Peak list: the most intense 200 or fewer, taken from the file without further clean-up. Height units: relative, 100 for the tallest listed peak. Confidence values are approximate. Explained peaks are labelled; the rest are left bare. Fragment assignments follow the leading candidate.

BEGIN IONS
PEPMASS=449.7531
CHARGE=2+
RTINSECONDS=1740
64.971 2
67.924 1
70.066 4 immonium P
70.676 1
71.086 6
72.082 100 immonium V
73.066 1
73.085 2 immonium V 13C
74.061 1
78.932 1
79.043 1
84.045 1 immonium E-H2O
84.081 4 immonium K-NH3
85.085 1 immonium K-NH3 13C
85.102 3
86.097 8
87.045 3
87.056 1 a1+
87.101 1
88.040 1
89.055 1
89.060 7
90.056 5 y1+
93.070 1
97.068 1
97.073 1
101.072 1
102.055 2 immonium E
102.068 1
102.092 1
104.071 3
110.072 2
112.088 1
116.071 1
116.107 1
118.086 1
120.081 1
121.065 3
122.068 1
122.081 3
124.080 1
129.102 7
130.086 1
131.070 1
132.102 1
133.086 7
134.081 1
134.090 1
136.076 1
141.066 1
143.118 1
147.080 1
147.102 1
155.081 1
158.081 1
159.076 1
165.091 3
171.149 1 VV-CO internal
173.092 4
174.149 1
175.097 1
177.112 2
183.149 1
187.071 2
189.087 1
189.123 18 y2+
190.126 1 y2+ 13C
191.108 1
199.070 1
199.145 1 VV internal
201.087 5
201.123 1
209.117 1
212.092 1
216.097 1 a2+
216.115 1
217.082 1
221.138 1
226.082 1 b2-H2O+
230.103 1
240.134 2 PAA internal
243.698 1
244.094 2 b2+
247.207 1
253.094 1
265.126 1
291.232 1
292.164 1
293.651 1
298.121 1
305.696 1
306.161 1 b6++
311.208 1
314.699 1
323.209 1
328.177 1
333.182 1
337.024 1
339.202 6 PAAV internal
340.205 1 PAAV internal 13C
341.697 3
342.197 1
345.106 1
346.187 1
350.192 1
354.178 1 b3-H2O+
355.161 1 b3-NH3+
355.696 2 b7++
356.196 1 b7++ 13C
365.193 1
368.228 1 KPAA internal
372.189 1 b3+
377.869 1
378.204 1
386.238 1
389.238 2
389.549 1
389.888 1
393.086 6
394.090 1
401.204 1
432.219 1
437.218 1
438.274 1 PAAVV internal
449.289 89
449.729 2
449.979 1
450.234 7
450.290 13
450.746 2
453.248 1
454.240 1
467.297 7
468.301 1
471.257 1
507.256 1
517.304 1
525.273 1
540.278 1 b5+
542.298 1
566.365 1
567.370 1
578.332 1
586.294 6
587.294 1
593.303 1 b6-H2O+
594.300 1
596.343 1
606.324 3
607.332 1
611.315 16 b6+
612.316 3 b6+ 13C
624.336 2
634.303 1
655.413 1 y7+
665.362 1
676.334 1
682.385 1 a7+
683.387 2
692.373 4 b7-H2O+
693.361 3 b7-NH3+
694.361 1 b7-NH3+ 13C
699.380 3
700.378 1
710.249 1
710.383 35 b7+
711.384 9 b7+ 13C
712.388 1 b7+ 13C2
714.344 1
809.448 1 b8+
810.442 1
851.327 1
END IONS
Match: NEKPAAVVA (prob. 95%)
Modifications: none | Elemental formula: C39H67N11O13 | Monoisotopic mass: 897.4920 Da | Bond coverage: 6 of 8 | Organism: Homo sapiens | Order taken from the database: N1-E2, P4-A5

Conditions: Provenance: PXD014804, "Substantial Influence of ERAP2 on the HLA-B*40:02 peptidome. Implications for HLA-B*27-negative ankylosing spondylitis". Biological source: Homo sapiens. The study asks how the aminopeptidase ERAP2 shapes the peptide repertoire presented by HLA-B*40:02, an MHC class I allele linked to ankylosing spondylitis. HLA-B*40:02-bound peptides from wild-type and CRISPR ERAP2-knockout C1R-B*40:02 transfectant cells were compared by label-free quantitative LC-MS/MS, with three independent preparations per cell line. A protease was not used on the sample before the peptides were measured. The instrument was Q Exactive, and the fragmentation method was HCD.